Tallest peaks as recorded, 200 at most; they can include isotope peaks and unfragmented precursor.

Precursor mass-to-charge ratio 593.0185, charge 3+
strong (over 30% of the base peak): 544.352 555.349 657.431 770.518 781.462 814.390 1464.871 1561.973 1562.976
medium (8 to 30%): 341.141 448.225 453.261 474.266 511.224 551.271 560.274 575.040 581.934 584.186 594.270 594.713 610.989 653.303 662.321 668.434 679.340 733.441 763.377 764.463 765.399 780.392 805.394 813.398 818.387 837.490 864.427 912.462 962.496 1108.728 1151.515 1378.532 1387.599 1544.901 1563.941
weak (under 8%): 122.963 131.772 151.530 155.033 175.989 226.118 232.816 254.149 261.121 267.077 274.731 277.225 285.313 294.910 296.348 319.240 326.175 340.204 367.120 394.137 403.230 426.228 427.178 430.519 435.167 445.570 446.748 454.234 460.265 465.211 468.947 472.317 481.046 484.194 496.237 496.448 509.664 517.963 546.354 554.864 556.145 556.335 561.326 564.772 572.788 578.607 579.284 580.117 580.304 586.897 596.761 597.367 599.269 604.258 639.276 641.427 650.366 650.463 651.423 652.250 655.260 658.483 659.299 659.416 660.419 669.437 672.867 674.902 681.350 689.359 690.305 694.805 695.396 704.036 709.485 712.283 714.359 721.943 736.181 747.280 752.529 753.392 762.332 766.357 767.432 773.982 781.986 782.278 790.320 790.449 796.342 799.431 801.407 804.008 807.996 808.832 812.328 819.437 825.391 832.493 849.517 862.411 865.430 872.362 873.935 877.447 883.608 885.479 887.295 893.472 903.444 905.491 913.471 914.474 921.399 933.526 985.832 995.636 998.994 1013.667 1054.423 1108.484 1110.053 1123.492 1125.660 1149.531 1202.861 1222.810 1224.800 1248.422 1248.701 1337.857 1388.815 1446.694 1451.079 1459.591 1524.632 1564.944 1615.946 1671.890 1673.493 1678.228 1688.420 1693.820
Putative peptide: ITPENLPQ(deam)ILLQLKR
Reliability: 30%
Could also be: ITPEN(deam)LPQILLQLKR (confidence 20%); ITPENLPQILLQLKR as its M+1 isotope (confidence 15%); none of these (confidence 35%)
Assigned peaks, assuming the first: y6 at 770.518; y4 at 544.352; y9++ at 555.349; y5 at 657.431; y13-H2O at 1544.901; b7 at 765.399; y12++ at 733.441; y7 at 883.608; y14++ at 832.493

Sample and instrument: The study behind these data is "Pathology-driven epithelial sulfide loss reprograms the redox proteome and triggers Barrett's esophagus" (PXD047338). Sample origin: Homo sapiens. Recorded for this sample: material: esophageal biopsy. The protease used was trypsin. Mass spectrometer: timsTOF Pro 2.